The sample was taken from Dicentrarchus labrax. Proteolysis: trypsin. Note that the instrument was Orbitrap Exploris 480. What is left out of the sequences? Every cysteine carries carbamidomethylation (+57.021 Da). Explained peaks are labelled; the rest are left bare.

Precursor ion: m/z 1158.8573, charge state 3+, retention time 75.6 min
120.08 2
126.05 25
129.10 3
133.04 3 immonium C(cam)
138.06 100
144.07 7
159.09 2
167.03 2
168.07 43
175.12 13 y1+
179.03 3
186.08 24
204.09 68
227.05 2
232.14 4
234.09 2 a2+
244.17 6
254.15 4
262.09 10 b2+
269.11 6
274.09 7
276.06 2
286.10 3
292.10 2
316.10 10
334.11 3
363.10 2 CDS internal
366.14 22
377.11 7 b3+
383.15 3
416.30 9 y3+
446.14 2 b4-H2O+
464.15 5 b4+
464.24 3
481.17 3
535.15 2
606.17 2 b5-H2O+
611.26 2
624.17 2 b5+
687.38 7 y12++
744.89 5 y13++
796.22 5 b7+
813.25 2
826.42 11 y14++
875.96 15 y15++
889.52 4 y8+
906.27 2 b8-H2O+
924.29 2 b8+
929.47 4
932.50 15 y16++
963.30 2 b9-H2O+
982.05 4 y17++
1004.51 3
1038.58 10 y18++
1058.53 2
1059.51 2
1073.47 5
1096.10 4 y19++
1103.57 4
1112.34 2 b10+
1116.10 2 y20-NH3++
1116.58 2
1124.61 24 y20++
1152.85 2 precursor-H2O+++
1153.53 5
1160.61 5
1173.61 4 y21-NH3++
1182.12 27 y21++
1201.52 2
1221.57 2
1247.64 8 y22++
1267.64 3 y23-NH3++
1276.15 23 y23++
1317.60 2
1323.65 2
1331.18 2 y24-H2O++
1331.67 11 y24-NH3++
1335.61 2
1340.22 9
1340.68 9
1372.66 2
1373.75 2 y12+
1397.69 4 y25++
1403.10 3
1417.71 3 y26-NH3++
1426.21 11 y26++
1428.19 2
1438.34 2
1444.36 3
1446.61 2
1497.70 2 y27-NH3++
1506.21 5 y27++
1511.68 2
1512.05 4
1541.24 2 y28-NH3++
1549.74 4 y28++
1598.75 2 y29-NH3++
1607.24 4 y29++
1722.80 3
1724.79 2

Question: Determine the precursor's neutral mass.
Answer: 3473.550 Da, obtained as 3 × (m/z − 1.00728).

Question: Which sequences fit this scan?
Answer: TCDSCGDQGMN(deam)GDLVIVYDVNRDTSLGDIKR
Certainty: confident, 99%

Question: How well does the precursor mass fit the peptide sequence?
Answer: That is an error of +0.1 ppm, since the calculated m/z is 1158.8572.

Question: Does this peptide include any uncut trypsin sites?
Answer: Count: 2. Location: after R22 and K30.